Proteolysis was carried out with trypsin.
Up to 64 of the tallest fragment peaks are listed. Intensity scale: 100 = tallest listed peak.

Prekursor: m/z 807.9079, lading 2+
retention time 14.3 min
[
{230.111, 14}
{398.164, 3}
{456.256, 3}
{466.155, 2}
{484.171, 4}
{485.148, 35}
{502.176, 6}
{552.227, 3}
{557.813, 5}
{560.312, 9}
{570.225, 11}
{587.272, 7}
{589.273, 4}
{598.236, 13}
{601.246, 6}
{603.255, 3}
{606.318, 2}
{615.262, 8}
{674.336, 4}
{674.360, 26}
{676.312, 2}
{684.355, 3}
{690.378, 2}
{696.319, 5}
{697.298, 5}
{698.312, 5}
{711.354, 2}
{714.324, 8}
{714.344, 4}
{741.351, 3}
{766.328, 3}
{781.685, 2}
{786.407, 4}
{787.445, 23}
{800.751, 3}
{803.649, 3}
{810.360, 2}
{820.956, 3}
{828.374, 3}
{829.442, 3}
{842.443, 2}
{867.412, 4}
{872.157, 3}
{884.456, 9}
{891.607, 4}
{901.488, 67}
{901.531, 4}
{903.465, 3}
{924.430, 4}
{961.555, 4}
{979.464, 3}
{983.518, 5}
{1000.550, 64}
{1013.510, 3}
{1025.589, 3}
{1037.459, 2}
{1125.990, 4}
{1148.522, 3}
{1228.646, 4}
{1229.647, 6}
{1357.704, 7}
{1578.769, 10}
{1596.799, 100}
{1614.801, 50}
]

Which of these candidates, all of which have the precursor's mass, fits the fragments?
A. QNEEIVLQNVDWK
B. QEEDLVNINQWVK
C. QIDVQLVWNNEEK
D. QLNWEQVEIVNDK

B.

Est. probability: 99%
Identified fragments: y4 at 560.312 | y5 at 674.360 | y6 at 787.445 | y7 at 901.488 | y8 at 1000.550 | y10 at 1228.646 | y11 at 1357.704 | b4 at 502.176 | b5 at 615.262 | b6 at 714.324 | b7 at 828.374 | y7-NH3 at 884.456 | y8-NH3 at 983.518 | y10-NH3^2 at 606.318 | b4-H2O at 484.171 | b4-NH3 at 485.148 | b5-NH3 at 598.236 | b6-H2O at 696.319 | b6-NH3 at 697.298 | b7-H2O at 810.360 | b8-NH3 at 924.430 | a2 at 230.111 | parent at 1614.801